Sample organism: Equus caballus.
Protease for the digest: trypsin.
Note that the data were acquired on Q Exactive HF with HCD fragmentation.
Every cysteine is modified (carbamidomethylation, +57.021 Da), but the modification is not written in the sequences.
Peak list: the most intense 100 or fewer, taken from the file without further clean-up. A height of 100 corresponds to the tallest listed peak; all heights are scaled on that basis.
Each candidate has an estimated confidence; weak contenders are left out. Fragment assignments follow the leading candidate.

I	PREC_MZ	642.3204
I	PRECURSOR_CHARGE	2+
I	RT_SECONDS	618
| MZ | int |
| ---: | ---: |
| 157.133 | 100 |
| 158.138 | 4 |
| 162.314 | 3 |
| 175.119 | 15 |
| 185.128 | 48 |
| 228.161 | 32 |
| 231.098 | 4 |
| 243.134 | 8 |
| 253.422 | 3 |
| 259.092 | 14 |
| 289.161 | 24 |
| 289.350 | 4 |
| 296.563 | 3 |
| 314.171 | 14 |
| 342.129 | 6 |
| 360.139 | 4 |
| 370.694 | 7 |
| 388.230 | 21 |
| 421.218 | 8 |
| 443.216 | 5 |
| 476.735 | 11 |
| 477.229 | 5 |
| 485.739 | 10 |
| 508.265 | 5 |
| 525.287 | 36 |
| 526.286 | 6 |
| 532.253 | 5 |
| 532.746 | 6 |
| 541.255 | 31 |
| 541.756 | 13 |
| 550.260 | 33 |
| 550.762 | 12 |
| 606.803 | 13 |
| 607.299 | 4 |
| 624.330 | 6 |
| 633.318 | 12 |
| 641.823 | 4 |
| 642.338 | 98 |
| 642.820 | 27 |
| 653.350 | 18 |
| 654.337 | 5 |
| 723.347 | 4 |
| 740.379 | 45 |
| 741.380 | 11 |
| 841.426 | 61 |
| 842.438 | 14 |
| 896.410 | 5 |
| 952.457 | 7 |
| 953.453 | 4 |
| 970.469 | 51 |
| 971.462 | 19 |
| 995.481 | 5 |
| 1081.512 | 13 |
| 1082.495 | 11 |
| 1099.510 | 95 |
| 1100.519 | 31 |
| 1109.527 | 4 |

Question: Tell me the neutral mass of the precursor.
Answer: 1282.626 Da = 2 × (m/z − 1.00728).

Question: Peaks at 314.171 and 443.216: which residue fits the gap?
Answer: Gap: 129.045 | Match: glutamate (E) | Residue mass: 129.043

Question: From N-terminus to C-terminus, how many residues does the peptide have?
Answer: 11 amino acid residues.

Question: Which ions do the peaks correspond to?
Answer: 175.119 y1, 289.161 y2, 388.230 y3, 525.287 y4, 653.350 y5, 740.379 y6, 370.694 y6++, 841.426 y7, 421.218 y7++, 970.469 y8, 485.739 y8++, 1099.510 y9, 550.260 y9++, 606.803 y10++, 185.128 b2, 314.171 b3, 443.216 b4, 896.410 b8, 995.481 b9, 1109.527 b10, 508.265 y4-NH3, 723.347 y6-NH3, 952.457 y8-H2O, 476.735 y8-H2O++, 477.229 y8-NH3++, 1081.512 y9-H2O, 1082.495 y9-NH3, 541.255 y9-H2O++, 157.133 a2, 633.318 prec-H2O++, 231.098 int. ET, 243.134 int. IE, 259.092 int. EE, 342.129 int. EET-H2O, 360.139 int. EET, 158.138 a2 isotope, 526.286 y4 isotope, 541.756 y9-H2O++ isotope, 550.762 y9++ isotope, 741.380 y6 isotope, 953.453 y8-H2O isotope, 1100.519 y9 isotope

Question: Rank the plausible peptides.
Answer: AIEETSQHVNR, probability 0.99

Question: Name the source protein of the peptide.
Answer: Transport and Golgi organization protein 1 homolog (LOC100055507, F6SJA9), residues 157 to 167.

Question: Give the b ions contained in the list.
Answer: b2, b3, b4, b8, b9 and b10.